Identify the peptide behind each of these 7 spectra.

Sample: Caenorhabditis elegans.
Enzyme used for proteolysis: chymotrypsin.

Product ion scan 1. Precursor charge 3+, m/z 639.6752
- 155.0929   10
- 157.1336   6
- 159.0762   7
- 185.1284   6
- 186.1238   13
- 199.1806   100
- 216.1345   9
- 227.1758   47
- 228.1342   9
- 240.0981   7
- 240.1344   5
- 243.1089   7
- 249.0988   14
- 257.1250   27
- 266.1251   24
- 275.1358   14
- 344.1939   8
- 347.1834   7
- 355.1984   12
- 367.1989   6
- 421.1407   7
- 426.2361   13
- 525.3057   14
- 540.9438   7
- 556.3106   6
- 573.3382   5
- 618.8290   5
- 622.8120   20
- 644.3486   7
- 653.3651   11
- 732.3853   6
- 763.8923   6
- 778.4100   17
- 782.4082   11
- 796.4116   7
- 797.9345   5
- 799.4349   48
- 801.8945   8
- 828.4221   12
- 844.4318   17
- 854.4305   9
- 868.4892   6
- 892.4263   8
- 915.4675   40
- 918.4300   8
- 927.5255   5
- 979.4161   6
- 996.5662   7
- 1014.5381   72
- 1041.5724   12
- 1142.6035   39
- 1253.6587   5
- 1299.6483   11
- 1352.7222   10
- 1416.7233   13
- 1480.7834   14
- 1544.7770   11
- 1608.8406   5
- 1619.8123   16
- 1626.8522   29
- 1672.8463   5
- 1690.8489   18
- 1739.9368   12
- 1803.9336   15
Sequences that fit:
1. ILASM[+15.9949]DKTNKPEKAVQQ	99%
Ion assignments:
- 155.0929   10 ?
- 157.1336   6 ?
- 159.0762   7 ?
- 185.1284   6 ?
- 186.1238   13 ?
- 199.1806   100 a2
- 216.1345   9 ?
- 227.1758   47 b2
- 228.1342   9 ?
- 240.0981   7 ?
- 240.1344   5 ?
- 243.1089   7 ?
- 249.0988   14 ?
- 257.1250   27 y2-18
- 266.1251   24 ?
- 275.1358   14 y2
- 344.1939   8 internal KTN
- 347.1834   7 ?
- 355.1984   12 internal KPE
- 367.1989   6 ?
- 421.1407   7 internal ASM[+15.9949]D
- 426.2361   13 internal PEKA
- 525.3057   14 internal PEKAV
- 540.9438   7 ?
- 556.3106   6 y5-17
- 573.3382   5 y5
- 618.8290   5 ?
- 622.8120   20 ?
- 644.3486   7 ?
- 653.3651   11 internal PEKAVQ
- 732.3853   6 ?
- 763.8923   6 ?
- 778.4100   17 ?
- 782.4082   11 y7-17
- 796.4116   7 ?
- 797.9345   5 ?
- 799.4349   48 y7
- 801.8945   8 y14-17(2+)
- 828.4221   12 ?
- 844.4318   17 ?
- 854.4305   9 ?
- 868.4892   6 ?
- 892.4263   8 ?
- 915.4675   40 ?
- 918.4300   8 ?
- 927.5255   5 y8
- 979.4161   6 ?
- 996.5662   7 ?
- 1014.5381   72 ?
- 1041.5724   12 y9
- 1142.6035   39 ?
- 1253.6587   5 ?
- 1299.6483   11 ?
- 1352.7222   10 ?
- 1416.7233   13 ?
- 1480.7834   14 ?
- 1544.7770   11 ?
- 1608.8406   5 ?
- 1619.8123   16 y14
- 1626.8522   29 y15-64
- 1672.8463   5 y15-18
- 1690.8489   18 y15
- 1739.9368   12 y16-64
- 1803.9336   15 y16

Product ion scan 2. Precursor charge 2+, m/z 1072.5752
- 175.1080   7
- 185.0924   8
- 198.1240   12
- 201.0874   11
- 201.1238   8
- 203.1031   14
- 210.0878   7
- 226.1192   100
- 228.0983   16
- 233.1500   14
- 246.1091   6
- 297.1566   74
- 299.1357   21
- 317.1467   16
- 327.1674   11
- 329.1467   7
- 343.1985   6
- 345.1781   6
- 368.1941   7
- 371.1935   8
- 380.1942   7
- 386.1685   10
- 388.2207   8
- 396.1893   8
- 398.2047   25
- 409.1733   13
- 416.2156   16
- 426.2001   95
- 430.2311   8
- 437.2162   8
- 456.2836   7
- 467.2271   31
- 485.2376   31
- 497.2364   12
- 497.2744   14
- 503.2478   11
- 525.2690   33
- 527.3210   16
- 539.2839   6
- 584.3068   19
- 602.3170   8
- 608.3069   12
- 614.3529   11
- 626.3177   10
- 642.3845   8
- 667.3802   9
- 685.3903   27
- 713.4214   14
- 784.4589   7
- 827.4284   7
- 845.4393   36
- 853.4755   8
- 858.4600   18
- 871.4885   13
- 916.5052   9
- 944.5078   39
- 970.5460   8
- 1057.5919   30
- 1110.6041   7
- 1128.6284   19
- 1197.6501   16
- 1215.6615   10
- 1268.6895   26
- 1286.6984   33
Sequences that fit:
1. ASSAVSVKDVLASAPQAEVTTL	99%
Ion assignments:
- 175.1080   7 ?
- 185.0924   8 ?
- 198.1240   12 ?
- 201.0874   11 ?
- 201.1238   8 ?
- 203.1031   14 ?
- 210.0878   7 ?
- 226.1192   100 ?
- 228.0983   16 b3-18
- 233.1500   14 y2
- 246.1091   6 b3
- 297.1566   74 internal APQ
- 299.1357   21 b4-18
- 317.1467   16 b4
- 327.1674   11 internal ASAP
- 329.1467   7 internal QAE
- 343.1985   6 internal VKD
- 345.1781   6 internal SSAV
- 368.1941   7 internal APQA
- 371.1935   8 ?
- 380.1942   7 ?
- 386.1685   10 ?
- 388.2207   8 a5
- 396.1893   8 ?
- 398.2047   25 b5-18
- 409.1733   13 ?
- 416.2156   16 b5
- 426.2001   95 internal PQAE
- 430.2311   8 internal SVKD
- 437.2162   8 ?
- 456.2836   7 internal KDVL
- 467.2271   31 ?
- 485.2376   31 b6-18
- 497.2364   12 ?
- 497.2744   14 ?
- 503.2478   11 b6
- 525.2690   33 internal PQAEV
- 527.3210   16 ?
- 539.2839   6 ?
- 584.3068   19 b7-18
- 602.3170   8 b7
- 608.3069   12 ?
- 614.3529   11 ?
- 626.3177   10 internal PQAEVT
- 642.3845   8 ?
- 667.3802   9 ?
- 685.3903   27 ?
- 713.4214   14 ?
- 784.4589   7 ?
- 827.4284   7 b9-18
- 845.4393   36 b9
- 853.4755   8 ?
- 858.4600   18 y8
- 871.4885   13 ?
- 916.5052   9 ?
- 944.5078   39 b10
- 970.5460   8 ?
- 1057.5919   30 b11
- 1110.6041   7 ?
- 1128.6284   19 b12
- 1197.6501   16 b13-18
- 1215.6615   10 b13
- 1268.6895   26 b14-18
- 1286.6984   33 b14

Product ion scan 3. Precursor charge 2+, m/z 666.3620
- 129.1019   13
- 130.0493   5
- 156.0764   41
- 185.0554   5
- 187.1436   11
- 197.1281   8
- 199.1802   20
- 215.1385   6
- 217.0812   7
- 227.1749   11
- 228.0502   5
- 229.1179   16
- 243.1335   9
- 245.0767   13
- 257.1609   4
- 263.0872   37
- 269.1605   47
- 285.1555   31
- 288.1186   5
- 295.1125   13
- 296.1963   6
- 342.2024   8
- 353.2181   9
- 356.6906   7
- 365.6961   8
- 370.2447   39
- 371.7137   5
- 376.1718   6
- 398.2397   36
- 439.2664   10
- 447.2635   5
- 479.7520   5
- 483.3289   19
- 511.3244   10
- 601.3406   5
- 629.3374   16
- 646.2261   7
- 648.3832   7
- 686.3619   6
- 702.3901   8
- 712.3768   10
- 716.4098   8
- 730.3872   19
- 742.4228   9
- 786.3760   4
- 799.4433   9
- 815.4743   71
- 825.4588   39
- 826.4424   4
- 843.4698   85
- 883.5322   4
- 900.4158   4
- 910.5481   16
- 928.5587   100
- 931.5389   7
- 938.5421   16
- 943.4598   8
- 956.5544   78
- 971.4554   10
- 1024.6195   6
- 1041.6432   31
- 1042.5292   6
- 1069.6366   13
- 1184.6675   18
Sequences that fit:
1. SRKQETILLDE	99%
Ion assignments:
- 129.1019   13 ?
- 130.0493   5 y1-18
- 156.0764   41 ?
- 185.0554   5 ?
- 187.1436   11 ?
- 197.1281   8 ?
- 199.1802   20 ?
- 215.1385   6 ?
- 217.0812   7 ?
- 227.1749   11 ?
- 228.0502   5 ?
- 229.1179   16 ?
- 243.1335   9 ?
- 245.0767   13 y2-18
- 257.1609   4 ?
- 263.0872   37 y2
- 269.1605   47 ?
- 285.1555   31 ?
- 288.1186   5 ?
- 295.1125   13 ?
- 296.1963   6 ?
- 342.2024   8 internal LLD
- 353.2181   9 ?
- 356.6906   7 b6-18(2+)
- 365.6961   8 b6(2+)
- 370.2447   39 ?
- 371.7137   5 ?
- 376.1718   6 y3
- 398.2397   36 ?
- 439.2664   10 ?
- 447.2635   5 ?
- 479.7520   5 ?
- 483.3289   19 ?
- 511.3244   10 ?
- 601.3406   5 a5
- 629.3374   16 b5
- 646.2261   7 ?
- 648.3832   7 ?
- 686.3619   6 ?
- 702.3901   8 a6
- 712.3768   10 b6-18
- 716.4098   8 ?
- 730.3872   19 b6
- 742.4228   9 ?
- 786.3760   4 ?
- 799.4433   9 ?
- 815.4743   71 a7
- 825.4588   39 b7-18
- 826.4424   4 b7-17
- 843.4698   85 b7
- 883.5322   4 ?
- 900.4158   4 ?
- 910.5481   16 ?
- 928.5587   100 a8
- 931.5389   7 ?
- 938.5421   16 b8-18
- 943.4598   8 y8-17
- 956.5544   78 b8
- 971.4554   10 ?
- 1024.6195   6 ?
- 1041.6432   31 a9
- 1042.5292   6 ?
- 1069.6366   13 b9
- 1184.6675   18 b10

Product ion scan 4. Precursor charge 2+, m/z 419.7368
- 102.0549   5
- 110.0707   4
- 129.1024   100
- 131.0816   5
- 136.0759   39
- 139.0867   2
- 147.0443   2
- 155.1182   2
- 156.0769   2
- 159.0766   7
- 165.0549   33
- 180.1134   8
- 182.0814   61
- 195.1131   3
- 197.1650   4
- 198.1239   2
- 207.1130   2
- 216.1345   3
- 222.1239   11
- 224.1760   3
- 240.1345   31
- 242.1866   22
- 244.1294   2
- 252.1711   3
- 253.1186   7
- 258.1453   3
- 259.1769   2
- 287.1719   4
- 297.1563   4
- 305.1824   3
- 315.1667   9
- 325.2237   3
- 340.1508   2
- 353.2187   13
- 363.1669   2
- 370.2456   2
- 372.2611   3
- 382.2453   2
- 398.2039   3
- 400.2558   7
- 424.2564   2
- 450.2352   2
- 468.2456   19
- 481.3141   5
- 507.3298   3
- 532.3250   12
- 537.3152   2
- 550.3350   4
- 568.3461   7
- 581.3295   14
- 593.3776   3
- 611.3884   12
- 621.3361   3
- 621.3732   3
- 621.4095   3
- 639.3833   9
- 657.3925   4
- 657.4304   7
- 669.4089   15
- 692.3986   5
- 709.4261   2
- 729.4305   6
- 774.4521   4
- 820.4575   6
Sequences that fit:
1. EKLKSAY	99%
Ion assignments:
- 102.0549   5 a1
- 110.0707   4 ?
- 129.1024   100 ?
- 131.0816   5 ?
- 136.0759   39 imm Y
- 139.0867   2 ?
- 147.0443   2 ?
- 155.1182   2 ?
- 156.0769   2 ?
- 159.0766   7 ?
- 165.0549   33 ?
- 180.1134   8 ?
- 182.0814   61 y1
- 195.1131   3 ?
- 197.1650   4 ?
- 198.1239   2 ?
- 207.1130   2 ?
- 216.1345   3 ?
- 222.1239   11 ?
- 224.1760   3 ?
- 240.1345   31 b2-18
- 242.1866   22 ?
- 244.1294   2 ?
- 252.1711   3 ?
- 253.1186   7 y2
- 258.1453   3 b2
- 259.1769   2 ?
- 287.1719   4 internal KSA
- 297.1563   4 ?
- 305.1824   3 ?
- 315.1667   9 ?
- 325.2237   3 ?
- 340.1508   2 y3
- 353.2187   13 b3-18
- 363.1669   2 ?
- 370.2456   2 ?
- 372.2611   3 ?
- 382.2453   2 ?
- 398.2039   3 ?
- 400.2558   7 internal LKSA
- 424.2564   2 ?
- 450.2352   2 y4-18
- 468.2456   19 y4
- 481.3141   5 b4-18
- 507.3298   3 ?
- 532.3250   12 ?
- 537.3152   2 ?
- 550.3350   4 ?
- 568.3461   7 b5-18
- 581.3295   14 y5
- 593.3776   3 ?
- 611.3884   12 ?
- 621.3361   3 ?
- 621.3732   3 ?
- 621.4095   3 ?
- 639.3833   9 b6-18
- 657.3925   4 b6
- 657.4304   7 ?
- 669.4089   15 ?
- 692.3986   5 y6-17
- 709.4261   2 y6
- 729.4305   6 ?
- 774.4521   4 ?
- 820.4575   6 ?

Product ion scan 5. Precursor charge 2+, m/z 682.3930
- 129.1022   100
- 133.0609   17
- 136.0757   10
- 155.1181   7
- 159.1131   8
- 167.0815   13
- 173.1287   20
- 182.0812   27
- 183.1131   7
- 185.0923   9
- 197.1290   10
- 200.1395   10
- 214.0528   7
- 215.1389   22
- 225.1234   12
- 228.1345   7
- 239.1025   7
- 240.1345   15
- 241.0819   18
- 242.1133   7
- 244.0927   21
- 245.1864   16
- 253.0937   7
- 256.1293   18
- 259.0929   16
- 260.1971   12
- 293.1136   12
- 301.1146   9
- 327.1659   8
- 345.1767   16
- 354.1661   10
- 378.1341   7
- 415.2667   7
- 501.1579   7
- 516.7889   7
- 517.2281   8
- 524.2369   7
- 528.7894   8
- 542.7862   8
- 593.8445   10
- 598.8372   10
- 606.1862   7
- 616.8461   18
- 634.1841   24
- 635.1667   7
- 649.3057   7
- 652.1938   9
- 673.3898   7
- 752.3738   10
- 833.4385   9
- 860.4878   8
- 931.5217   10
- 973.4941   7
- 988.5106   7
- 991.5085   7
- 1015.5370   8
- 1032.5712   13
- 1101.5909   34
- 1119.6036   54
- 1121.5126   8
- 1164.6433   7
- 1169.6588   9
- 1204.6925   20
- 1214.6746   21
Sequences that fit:
1. KASKTKTDATSLL	99%
Ion assignments:
- 129.1022   100 ?
- 133.0609   17 ?
- 136.0757   10 ?
- 155.1181   7 ?
- 159.1131   8 ?
- 167.0815   13 ?
- 173.1287   20 ?
- 182.0812   27 ?
- 183.1131   7 b2-17
- 185.0923   9 ?
- 197.1290   10 ?
- 200.1395   10 b2
- 214.0528   7 ?
- 215.1389   22 ?
- 225.1234   12 ?
- 228.1345   7 ?
- 239.1025   7 ?
- 240.1345   15 ?
- 241.0819   18 ?
- 242.1133   7 ?
- 244.0927   21 ?
- 245.1864   16 y2
- 253.0937   7 ?
- 256.1293   18 ?
- 259.0929   16 ?
- 260.1971   12 ?
- 293.1136   12 ?
- 301.1146   9 ?
- 327.1659   8 internal KTD-18
- 345.1767   16 internal KTD
- 354.1661   10 ?
- 378.1341   7 ?
- 415.2667   7 b4
- 501.1579   7 ?
- 516.7889   7 b10(2+)
- 517.2281   8 ?
- 524.2369   7 ?
- 528.7894   8 ?
- 542.7862   8 ?
- 593.8445   10 ?
- 598.8372   10 ?
- 606.1862   7 ?
- 616.8461   18 b12(2+)
- 634.1841   24 ?
- 635.1667   7 ?
- 649.3057   7 ?
- 652.1938   9 ?
- 673.3898   7 prec-18(2+)
- 752.3738   10 ?
- 833.4385   9 ?
- 860.4878   8 b8
- 931.5217   10 b9
- 973.4941   7 ?
- 988.5106   7 ?
- 991.5085   7 ?
- 1015.5370   8 b10-17
- 1032.5712   13 b10
- 1101.5909   34 b11-18
- 1119.6036   54 b11
- 1121.5126   8 ?
- 1164.6433   7 y11
- 1169.6588   9 ?
- 1204.6925   20 ?
- 1214.6746   21 b12-18

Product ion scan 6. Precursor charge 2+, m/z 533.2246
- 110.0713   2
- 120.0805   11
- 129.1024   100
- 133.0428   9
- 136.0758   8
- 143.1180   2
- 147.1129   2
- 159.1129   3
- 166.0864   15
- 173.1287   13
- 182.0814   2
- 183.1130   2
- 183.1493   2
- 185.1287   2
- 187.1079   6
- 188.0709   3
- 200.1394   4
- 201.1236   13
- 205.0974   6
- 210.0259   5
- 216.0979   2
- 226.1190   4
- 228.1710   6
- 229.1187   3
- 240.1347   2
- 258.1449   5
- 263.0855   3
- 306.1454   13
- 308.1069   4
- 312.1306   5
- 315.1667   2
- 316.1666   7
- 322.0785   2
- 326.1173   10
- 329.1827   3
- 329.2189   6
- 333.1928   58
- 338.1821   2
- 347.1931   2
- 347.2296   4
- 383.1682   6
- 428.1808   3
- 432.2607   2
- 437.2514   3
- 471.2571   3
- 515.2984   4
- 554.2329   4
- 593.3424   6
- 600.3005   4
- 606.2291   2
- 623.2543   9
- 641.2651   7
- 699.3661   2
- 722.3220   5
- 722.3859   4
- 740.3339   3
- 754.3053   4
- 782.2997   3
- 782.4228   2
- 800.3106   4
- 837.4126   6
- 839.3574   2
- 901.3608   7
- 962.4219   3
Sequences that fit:
1. SSHANGSVC[+57.0215]F	99%
Ion assignments:
- 110.0713   2 imm H
- 120.0805   11 imm F
- 129.1024   100 ?
- 133.0428   9 imm C(cam)
- 136.0758   8 ?
- 143.1180   2 ?
- 147.1129   2 ?
- 159.1129   3 ?
- 166.0864   15 y1
- 173.1287   13 ?
- 182.0814   2 ?
- 183.1130   2 ?
- 183.1493   2 ?
- 185.1287   2 ?
- 187.1079   6 ?
- 188.0709   3 ?
- 200.1394   4 ?
- 201.1236   13 ?
- 205.0974   6 ?
- 210.0259   5 ?
- 216.0979   2 ?
- 226.1190   4 ?
- 228.1710   6 ?
- 229.1187   3 ?
- 240.1347   2 ?
- 258.1449   5 ?
- 263.0855   3 ?
- 306.1454   13 ?
- 308.1069   4 y2-18
- 312.1306   5 b3
- 315.1667   2 ?
- 316.1666   7 ?
- 322.0785   2 ?
- 326.1173   10 y2
- 329.1827   3 ?
- 329.2189   6 ?
- 333.1928   58 ?
- 338.1821   2 ?
- 347.1931   2 ?
- 347.2296   4 ?
- 383.1682   6 b4
- 428.1808   3 ?
- 432.2607   2 ?
- 437.2514   3 ?
- 471.2571   3 ?
- 515.2984   4 ?
- 554.2329   4 b6
- 593.3424   6 ?
- 600.3005   4 ?
- 606.2291   2 ?
- 623.2543   9 b7-18
- 641.2651   7 b7
- 699.3661   2 ?
- 722.3220   5 b8-18
- 722.3859   4 ?
- 740.3339   3 b8
- 754.3053   4 ?
- 782.2997   3 ?
- 782.4228   2 ?
- 800.3106   4 ?
- 837.4126   6 ?
- 839.3574   2 ?
- 901.3608   7 ?
- 962.4219   3 ?

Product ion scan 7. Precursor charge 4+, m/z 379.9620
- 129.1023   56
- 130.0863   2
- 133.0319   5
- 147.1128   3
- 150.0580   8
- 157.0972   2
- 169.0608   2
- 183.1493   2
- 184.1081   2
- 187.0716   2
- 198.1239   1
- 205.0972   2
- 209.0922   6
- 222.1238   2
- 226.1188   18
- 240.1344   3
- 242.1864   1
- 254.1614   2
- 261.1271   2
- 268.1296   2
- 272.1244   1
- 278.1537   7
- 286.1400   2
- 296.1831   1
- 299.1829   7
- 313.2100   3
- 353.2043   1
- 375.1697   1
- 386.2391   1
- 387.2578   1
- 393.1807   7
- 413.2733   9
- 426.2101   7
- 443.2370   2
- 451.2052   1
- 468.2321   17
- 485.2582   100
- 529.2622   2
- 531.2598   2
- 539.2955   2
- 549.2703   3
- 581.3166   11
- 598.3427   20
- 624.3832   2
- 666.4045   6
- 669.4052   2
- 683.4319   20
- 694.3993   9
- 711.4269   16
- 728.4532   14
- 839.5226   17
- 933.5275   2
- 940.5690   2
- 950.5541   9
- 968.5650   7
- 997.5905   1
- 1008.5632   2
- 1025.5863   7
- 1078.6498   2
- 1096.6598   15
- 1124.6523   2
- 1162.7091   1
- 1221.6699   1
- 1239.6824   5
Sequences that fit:
1. RRGDLLKEGVDKM	99%
Ion assignments:
- 129.1023   56 internal GV-28
- 130.0863   2 ?
- 133.0319   5 ?
- 147.1128   3 ?
- 150.0580   8 y1
- 157.0972   2 internal GV
- 169.0608   2 internal EG-18
- 183.1493   2 ?
- 184.1081   2 ?
- 187.0716   2 internal EG
- 198.1239   1 ?
- 205.0972   2 ?
- 209.0922   6 ?
- 222.1238   2 ?
- 226.1188   18 ?
- 240.1344   3 ?
- 242.1864   1 internal LK
- 254.1614   2 ?
- 261.1271   2 y2-17
- 268.1296   2 ?
- 272.1244   1 internal GVD
- 278.1537   7 y2
- 286.1400   2 internal GDL
- 296.1831   1 b2-17
- 299.1829   7 ?
- 313.2100   3 b2
- 353.2043   1 b3-17
- 375.1697   1 y3-18
- 386.2391   1 ?
- 387.2578   1 ?
- 393.1807   7 y3
- 413.2733   9 ?
- 426.2101   7 ?
- 443.2370   2 ?
- 451.2052   1 ?
- 468.2321   17 b4-17
- 485.2582   100 b4
- 529.2622   2 ?
- 531.2598   2 y5-18
- 539.2955   2 ?
- 549.2703   3 y5
- 581.3166   11 b5-17
- 598.3427   20 b5
- 624.3832   2 ?
- 666.4045   6 ?
- 669.4052   2 ?
- 683.4319   20 a6
- 694.3993   9 b6-17
- 711.4269   16 b6
- 728.4532   14 ?
- 839.5226   17 b7
- 933.5275   2 ?
- 940.5690   2 a8
- 950.5541   9 b8-18
- 968.5650   7 b8
- 997.5905   1 a9
- 1008.5632   2 b9-17
- 1025.5863   7 b9
- 1078.6498   2 ?
- 1096.6598   15 a10
- 1124.6523   2 b10
- 1162.7091   1 ?
- 1221.6699   1 b11-18
- 1239.6824   5 b11